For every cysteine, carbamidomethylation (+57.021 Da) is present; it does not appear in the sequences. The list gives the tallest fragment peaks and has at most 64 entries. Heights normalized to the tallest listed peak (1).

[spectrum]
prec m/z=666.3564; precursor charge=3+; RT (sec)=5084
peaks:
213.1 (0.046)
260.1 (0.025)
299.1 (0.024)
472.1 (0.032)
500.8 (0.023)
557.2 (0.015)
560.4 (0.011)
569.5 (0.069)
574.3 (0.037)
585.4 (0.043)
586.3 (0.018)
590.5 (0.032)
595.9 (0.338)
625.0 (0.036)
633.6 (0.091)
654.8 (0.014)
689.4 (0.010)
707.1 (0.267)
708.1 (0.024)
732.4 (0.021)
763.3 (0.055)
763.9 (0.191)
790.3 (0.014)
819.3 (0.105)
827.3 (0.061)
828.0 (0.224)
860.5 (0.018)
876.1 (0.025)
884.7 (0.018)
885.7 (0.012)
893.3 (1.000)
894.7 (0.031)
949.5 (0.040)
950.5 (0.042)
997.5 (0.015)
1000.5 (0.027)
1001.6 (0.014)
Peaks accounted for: 574.3 y5; 1000.5 y9; 500.8 y9^2+; 569.5 y10^2+; 707.1 y12^2+; 763.3 y13^2+; 827.3 y14^2+; 893.3 y15^2+; 949.5 y16^2+; 213.1 b2; 472.1 b4; 585.4 b5; 732.4 b6; 860.5 b7; 997.5 b8; 633.6 y11^2+ or y16^3+; 586.3 b5 isotope; 1001.6 y9 isotope
Possible sequences:
1) VLMQLFQHPLTDQGIEK [very high]
Intensity explained: 61%
Cleavages seen: 9 of 16
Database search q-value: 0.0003
Protein's organism: Thermaerobacillus caldiproteolyticus
Observed mass: 1996.047 Da

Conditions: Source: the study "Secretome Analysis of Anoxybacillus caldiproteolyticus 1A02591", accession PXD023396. Material from Thermaerobacillus caldiproteolyticus was analysed. Experimental condition: strain: 1A02591; material: culture supernatant (secretome); medium: casein medium (0.3% casein, 0.2% yeast extract, artificial seawater, pH 7.5); time: 12 h growth at 55°C; extract: TCA/acetone precipitated proteins, trypsin digest; genome: JAEILW000000000. Protease for the digest: trypsin. Fragmentation by CID; spectra measured on LTQ Orbitrap Elite. MS2 resolution: low (0.5 m/z tolerance).